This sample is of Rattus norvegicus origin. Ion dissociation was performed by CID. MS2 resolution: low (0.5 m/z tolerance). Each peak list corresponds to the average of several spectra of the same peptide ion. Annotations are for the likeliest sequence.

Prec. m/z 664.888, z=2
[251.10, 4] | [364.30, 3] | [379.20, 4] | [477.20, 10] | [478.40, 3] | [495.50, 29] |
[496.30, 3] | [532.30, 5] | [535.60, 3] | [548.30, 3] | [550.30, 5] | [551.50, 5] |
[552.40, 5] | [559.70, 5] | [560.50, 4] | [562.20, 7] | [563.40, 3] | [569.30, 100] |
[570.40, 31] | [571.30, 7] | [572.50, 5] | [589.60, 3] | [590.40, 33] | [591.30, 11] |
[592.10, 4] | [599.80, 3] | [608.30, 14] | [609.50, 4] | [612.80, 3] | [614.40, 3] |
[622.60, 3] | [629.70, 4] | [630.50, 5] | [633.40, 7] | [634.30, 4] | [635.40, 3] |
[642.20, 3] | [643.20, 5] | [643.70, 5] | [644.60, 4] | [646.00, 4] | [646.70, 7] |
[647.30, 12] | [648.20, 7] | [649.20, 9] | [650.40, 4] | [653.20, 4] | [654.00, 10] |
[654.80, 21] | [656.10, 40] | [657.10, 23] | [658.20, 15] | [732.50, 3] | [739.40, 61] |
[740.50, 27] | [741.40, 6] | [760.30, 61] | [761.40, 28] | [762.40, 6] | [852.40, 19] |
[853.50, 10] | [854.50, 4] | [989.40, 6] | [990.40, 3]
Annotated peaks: y5 at 569.30 | b7 at 760.30 | y7 at 739.40 | precursor-18^2 at 656.10 | b5 at 590.40 | y5 13C at 570.40 | y9^2 at 495.50 | b7 13C at 761.40 | y7 13C at 740.50 | y8 at 852.40 | y11^2 at 608.30 | b5 13C at 591.30 | b4 at 477.20 | y8 13C at 853.50 | a5 at 562.20 | b4 13C at 478.40
First choice: LPEHIAVPPTVR (99%)
Chemical formula: C61H101N17O16; Intensity explained: 64%; Residues whose order the peaks leave open: P2-E3, A6-V7, P8-R12